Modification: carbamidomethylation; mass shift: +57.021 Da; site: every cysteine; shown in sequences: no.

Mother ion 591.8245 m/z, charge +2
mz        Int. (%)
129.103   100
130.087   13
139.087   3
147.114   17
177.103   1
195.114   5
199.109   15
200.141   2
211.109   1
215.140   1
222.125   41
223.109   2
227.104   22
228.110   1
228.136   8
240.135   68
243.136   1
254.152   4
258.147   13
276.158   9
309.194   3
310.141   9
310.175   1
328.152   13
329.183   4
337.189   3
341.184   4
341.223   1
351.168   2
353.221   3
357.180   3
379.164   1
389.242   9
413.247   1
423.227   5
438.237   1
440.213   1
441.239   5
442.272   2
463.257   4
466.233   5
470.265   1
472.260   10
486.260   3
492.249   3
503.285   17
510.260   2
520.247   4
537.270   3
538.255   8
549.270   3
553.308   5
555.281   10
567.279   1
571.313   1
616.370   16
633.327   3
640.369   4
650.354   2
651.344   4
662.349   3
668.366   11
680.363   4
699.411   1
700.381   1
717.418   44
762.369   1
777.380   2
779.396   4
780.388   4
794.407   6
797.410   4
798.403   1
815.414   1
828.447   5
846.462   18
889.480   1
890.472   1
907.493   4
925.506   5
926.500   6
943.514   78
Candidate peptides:
1) [-17.0265]-QKPETLNLEK, probability 99%
Elemental formula: C52H87N13O18; Theoretical neutral mass: 1181.6292 Da; Mass error: +4.4 ppm; Bond coverage: 8 of 9; Source protein: Spindle and centriole-associated protein 1 (SPICE1, Q8N0Z3); Neutral mass: 1181.634 Da
Fragment assignments:
- y1-H2O, 129.103
- y1-NH3, 130.087
- y1, 147.114
- internal-PE-CO, 199.109
- internal-LN-CO, 200.141
- internal-TL, 215.140
- b2-H2O, 222.125
- b2-NH3, 223.109
- internal-PE, 227.104
- internal-LN, 228.136
- b2, 240.135
- internal-LE, 243.136
- y2-H2O, 258.147
- y2, 276.158
- a3, 309.194
- internal-PET-H2O, 310.141
- internal-PET, 328.152
- internal-TLN, 329.183
- b3, 337.189
- internal-LNL, 341.223
- internal-NLE, 357.180
- y3, 389.242
- a4, 438.237
- internal-PETL, 441.239
- y8-H2O^2+, 463.257
- b4, 466.233
- internal-LNLE, 470.265
- y8^2+, 472.260
- y4-NH3, 486.260
- y4, 503.285
- b9-NH3^2+, 510.260
- b5-H2O, 549.270
- internal-PETLN, 555.281
- b5, 567.279
- y5, 616.370
- b6-H2O, 662.349
- internal-PETLNL, 668.366
- b6, 680.363
- y6-H2O, 699.411
- y6, 717.418
- b7-NH3, 777.380
- b7, 794.407
- y7-H2O, 828.447
- y7, 846.462
- b8-H2O, 889.480
- b8-NH3, 890.472
- b8, 907.493
- y8-H2O, 925.506
- y8, 943.514

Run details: Sample species: Homo sapiens. The digest was prepared with trypsin. The data were collected using HCD fragmentation.